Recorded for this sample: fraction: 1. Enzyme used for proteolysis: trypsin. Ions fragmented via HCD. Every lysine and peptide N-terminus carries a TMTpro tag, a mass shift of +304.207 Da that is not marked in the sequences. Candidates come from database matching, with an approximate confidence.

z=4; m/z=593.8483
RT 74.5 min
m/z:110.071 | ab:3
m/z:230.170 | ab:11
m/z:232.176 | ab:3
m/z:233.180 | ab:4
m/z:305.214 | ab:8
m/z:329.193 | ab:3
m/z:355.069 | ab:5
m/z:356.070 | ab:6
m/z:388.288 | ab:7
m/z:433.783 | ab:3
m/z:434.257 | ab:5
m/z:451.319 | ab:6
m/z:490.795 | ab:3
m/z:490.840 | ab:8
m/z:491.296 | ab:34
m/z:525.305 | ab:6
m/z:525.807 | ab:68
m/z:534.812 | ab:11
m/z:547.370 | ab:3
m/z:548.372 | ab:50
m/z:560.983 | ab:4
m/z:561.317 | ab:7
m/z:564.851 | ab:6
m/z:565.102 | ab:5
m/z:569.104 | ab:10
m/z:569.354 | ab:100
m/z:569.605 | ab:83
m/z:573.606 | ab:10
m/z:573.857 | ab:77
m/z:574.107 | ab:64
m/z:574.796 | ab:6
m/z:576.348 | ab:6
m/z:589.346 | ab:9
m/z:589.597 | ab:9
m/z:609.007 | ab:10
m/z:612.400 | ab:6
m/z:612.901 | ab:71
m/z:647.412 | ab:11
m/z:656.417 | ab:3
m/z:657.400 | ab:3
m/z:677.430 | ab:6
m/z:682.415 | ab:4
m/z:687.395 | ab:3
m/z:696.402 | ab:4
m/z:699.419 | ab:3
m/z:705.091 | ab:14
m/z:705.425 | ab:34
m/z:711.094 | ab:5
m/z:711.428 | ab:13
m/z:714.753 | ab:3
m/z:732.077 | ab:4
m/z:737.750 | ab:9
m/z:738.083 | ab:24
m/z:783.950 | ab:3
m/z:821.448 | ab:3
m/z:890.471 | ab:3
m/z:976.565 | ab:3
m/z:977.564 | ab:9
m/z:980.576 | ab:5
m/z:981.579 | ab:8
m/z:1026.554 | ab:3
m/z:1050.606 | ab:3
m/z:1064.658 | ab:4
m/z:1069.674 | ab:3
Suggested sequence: EKDS[Phospho]PFKPK
Confidence in the match: 99%
Modified residues: phosphorylation on S4 | Matched intensity: 55% | Bonds covered: 7 of 8 | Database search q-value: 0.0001 | Precursor neutral mass: 2371.364 Da
Identified fragments: 305.214 whole tag; 433.783 b2++; 434.257 b1; 451.319 y1; 490.840 y3++; 491.296 b3++; 525.807 b4-H3PO4++; 548.372 y2; 569.354 prec-H3PO4++++; 569.605 prec-H3PO4++++ isotope; 574.796 b4++; 589.346 prec-H2O++++; 589.597 prec-NH3++++; 609.007 b7+++; 612.901 y5++; 647.412 y6-H3PO4++; 677.430 internal PFK; 687.395 y6-H2O++; 696.402 y6++; 981.579 b3; 1050.606 b4-H3PO4